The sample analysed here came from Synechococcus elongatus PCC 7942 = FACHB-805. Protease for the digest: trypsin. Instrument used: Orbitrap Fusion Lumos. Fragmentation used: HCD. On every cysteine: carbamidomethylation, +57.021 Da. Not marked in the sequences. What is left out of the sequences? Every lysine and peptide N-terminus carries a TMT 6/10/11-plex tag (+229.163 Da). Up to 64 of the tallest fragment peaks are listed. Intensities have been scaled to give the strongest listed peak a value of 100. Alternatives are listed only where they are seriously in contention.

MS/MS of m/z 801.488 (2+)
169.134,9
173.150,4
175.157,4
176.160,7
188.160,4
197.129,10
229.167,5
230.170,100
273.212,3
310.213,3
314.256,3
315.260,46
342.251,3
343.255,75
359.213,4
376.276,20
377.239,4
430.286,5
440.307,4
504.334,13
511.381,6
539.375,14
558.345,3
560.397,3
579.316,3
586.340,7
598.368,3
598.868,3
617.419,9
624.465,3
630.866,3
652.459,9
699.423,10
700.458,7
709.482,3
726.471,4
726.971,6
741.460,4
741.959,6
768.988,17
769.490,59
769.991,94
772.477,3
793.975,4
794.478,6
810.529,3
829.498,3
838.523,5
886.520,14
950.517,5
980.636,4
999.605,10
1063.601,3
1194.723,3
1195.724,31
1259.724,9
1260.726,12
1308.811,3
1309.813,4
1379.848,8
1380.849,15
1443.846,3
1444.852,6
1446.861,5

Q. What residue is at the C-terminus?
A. K, that is, lysine.

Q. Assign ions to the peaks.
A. y1 +K 376.28 | y2 +Q 504.33 | y3 +I 617.42 | y6 +GEM(ox) 950.52 | y7 +L 1063.60 | y9 +PV 1259.72 | b1 +L 343.26 | b2 +P 440.31 | b3 +V 539.38 | b4 +L 652.46 | b5 +G 709.48 | b6 +E 838.52 | y4-CH4SO 700.46 | y5-CH4SO 829.50 | y6-CH4SO 886.52 | y7-CH4SO 999.61 | y9-CH4SO 1195.72 | a1 315.26 | a3 511.38 | a4 624.47 | a6 810.53 | prec-CH4SO^2 769.49 | internal PVL 310.21 | cleaved tag 230.17 | prec-CH4SO^2 iso1 769.99 | y9 iso1 1260.73

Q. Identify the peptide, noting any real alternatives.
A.
1. LPVLGEM(ox)IQK: very high

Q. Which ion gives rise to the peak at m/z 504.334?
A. Ion y2 is the peak at m/z 504.334: the last 2 residues (QK), charge 1+.

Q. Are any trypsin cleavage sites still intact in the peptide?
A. There are none.